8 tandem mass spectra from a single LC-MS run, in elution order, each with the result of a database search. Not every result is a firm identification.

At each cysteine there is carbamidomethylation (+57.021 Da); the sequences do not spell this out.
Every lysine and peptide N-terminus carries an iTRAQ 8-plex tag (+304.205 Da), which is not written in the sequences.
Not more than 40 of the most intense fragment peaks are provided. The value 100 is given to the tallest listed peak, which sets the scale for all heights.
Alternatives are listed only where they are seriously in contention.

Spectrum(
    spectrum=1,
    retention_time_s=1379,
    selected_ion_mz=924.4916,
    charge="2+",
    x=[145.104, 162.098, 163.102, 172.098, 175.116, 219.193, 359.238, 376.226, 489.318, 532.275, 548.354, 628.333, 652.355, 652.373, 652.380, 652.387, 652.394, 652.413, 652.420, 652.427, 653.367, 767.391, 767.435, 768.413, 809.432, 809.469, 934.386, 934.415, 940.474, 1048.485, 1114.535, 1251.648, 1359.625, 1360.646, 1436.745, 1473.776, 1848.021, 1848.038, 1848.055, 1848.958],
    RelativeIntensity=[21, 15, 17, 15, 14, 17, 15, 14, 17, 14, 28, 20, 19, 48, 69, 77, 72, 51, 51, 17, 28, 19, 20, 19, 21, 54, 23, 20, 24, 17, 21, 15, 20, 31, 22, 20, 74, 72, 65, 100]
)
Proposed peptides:
* AISSASSPQSPGDALR 0.90
Modifications: only the fixed ones; Calculated mass: 1846.9692 Da; Error: -0.3 ppm; Bond coverage: 6 of 15; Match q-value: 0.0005; Protein's organism: Felis catus
Labelled peaks:
y1	175.12
y3	359.24
b2	489.32
a3	548.35
y6	628.33
y9	940.47
y11	1114.54
y14	1359.63

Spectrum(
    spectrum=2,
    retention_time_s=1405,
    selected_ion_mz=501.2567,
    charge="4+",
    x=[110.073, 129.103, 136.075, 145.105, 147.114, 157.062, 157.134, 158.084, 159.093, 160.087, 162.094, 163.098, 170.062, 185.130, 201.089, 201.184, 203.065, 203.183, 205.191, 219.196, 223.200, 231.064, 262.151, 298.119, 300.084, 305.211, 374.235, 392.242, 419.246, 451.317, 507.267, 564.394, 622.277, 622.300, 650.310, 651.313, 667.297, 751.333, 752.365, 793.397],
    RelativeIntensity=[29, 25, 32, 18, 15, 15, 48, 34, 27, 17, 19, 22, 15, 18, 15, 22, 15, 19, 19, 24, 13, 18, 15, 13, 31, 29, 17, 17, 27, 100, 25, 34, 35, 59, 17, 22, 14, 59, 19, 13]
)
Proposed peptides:
* SDDEVDDSAAELK 0.99
Modifications: only the fixed ones; Calculated mass: 2001.0000 Da; Error: -1.1 ppm; Bond coverage: 6 of 12; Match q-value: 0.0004; Protein's organism: Felis catus
Labelled peaks:
intact tag	305.21
y4-NH3^2+	374.24
b1	392.24
y1	451.32
b2	507.27
y2	564.39
b3	622.30
b4	751.33

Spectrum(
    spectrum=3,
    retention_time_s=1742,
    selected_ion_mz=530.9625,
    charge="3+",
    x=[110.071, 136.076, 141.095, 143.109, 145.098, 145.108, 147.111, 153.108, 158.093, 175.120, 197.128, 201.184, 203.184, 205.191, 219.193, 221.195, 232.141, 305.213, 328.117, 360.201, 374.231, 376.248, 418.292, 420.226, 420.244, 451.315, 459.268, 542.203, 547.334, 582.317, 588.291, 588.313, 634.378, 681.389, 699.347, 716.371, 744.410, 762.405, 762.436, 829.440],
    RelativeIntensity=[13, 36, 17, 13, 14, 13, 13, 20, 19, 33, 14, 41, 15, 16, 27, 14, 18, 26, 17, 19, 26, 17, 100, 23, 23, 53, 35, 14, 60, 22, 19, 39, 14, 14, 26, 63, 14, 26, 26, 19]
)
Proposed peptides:
* LESQLQEVQGR 0.99
Modifications: only the fixed ones; Calculated mass: 1589.8680 Da; Error: -1.5 ppm; Bond coverage: 10 of 10; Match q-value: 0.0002; Protein's organism: Felis catus
Labelled peaks:
y1-NH3	158.09
y1	175.12
y2	232.14
intact tag	305.21
y3	360.20
b1	418.29
y4	459.27
b2	547.33
y5	588.31
b3	634.38
y6-NH3	699.35
y6	716.37
b4-H2O	744.41
b4	762.44
y7	829.44

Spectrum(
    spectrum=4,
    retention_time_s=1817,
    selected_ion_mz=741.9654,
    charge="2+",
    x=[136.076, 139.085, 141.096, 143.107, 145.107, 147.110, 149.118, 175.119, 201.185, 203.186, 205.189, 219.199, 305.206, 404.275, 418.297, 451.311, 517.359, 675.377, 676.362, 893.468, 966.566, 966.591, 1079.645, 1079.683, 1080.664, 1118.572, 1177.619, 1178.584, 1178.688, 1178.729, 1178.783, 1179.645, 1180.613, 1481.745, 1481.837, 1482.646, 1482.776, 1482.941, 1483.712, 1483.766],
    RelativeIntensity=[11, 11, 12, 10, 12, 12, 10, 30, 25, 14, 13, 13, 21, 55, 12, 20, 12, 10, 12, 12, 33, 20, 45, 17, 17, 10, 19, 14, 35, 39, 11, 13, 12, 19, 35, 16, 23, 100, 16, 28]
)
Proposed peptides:
* VIGPSQPILVR 0.90
Modifications: only the fixed ones; Calculated mass: 1481.9237 Da; Error: -5.0 ppm; Bond coverage: 3 of 10; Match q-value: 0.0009; Protein's organism: Felis catus
Labelled peaks:
y1	175.12
b1	404.28
b2	517.36
y9	966.57
y10	1079.65

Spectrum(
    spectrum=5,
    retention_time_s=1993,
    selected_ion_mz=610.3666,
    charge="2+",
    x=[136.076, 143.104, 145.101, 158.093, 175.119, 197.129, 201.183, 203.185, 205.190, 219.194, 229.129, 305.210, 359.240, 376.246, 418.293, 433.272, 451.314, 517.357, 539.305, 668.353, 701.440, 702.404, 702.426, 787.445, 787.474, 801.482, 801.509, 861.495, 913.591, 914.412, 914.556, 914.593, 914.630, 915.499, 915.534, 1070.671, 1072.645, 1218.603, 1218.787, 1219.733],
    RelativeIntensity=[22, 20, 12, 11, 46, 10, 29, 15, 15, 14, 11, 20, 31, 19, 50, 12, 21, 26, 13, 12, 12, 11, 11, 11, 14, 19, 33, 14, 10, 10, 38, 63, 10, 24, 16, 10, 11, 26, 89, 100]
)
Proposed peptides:
* QSLLDLAR 0.80
* QSILDLAR 0.10
The I/L forms fit the peaks equally well.
Labelled peaks (first sequence):
y1-NH3	158.09
y1	175.12
y2-NH3	229.13
y3	359.24
b1	433.27
y7	787.47
b5	861.50
precursor	1219.73

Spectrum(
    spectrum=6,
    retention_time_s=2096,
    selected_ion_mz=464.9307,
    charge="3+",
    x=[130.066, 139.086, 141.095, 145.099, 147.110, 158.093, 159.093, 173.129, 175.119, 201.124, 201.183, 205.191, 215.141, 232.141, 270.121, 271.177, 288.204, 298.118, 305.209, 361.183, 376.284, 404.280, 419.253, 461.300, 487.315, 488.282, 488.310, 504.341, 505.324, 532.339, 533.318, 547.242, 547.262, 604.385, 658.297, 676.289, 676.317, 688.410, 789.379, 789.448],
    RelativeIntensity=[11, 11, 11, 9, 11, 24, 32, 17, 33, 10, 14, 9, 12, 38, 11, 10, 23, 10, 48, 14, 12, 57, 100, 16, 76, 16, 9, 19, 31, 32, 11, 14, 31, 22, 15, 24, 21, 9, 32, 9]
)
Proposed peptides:
* VTVLEWEGR 0.99
Modifications: only the fixed ones; Calculated mass: 1391.7716 Da; Error: -0.9 ppm; Bond coverage: 8 of 8; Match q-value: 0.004; Protein's organism: Felis catus
Labelled peaks:
y1-NH3	158.09
Imm-W	159.09
internal TV-CO	173.13
y1	175.12
internal TV	201.12
y2	232.14
y3	361.18
a1	376.28
b1	404.28
b2-H2O	487.32
b2	505.32
y4	547.26
b3	604.39
y5-H2O	658.30
y5	676.32
y6	789.38

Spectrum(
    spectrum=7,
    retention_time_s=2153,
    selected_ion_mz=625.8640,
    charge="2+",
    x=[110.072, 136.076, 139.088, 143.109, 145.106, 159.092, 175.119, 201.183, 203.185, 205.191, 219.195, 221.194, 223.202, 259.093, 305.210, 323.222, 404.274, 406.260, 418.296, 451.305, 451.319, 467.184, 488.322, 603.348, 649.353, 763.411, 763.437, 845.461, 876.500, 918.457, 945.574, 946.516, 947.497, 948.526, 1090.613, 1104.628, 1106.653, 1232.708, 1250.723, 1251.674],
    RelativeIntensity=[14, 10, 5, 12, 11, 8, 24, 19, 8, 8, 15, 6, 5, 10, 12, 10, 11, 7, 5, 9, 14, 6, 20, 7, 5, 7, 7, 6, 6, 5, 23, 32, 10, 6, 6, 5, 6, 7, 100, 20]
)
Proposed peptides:
* TLEDILSR 0.90
Modifications: only the fixed ones; Calculated mass: 1249.7185 Da; Error: -4.0 ppm; Bond coverage: 5 of 7; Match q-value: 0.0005; Protein's organism: Felis catus
Labelled peaks:
y1	175.12
intact tag	305.21
b1	406.26
y4	488.32
y5	603.35
b4	763.41
y7	845.46
b5	876.50
precursor	1250.72

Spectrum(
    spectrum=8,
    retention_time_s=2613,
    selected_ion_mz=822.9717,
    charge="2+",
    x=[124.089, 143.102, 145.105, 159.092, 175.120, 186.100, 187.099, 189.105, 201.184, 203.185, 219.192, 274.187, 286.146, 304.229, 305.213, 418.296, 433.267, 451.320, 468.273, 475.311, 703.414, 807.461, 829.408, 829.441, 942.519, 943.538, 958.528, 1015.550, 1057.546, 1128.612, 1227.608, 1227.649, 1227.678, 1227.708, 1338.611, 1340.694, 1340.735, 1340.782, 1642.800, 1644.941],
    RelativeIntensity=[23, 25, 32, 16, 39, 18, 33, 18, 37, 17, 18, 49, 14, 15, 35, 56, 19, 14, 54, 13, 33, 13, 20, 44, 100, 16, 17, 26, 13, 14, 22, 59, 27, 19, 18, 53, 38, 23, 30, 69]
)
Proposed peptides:
* IGLDLPALNMQR 0.99
Modifications: only the fixed ones; Calculated mass: 1643.9336 Da; Error: -2.9 ppm; Bond coverage: 6 of 11; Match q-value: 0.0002
Labelled peaks:
y1	175.12
y2-NH3	286.15
intact tag	305.21
b1	418.30
b2	475.31
y7	829.44
y8	942.52
y9	1057.55
y11	1227.65
precursor	1644.94

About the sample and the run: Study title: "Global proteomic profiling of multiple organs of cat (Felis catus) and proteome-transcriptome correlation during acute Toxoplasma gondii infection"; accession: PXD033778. Sample organism: Felis catus. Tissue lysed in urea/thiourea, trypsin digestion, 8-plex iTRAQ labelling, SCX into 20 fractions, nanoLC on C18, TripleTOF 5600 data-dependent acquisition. The sample: time: 7 days post-infection. Enzymatic digestion was performed using trypsin. Spectra were acquired on TripleTOF 5600.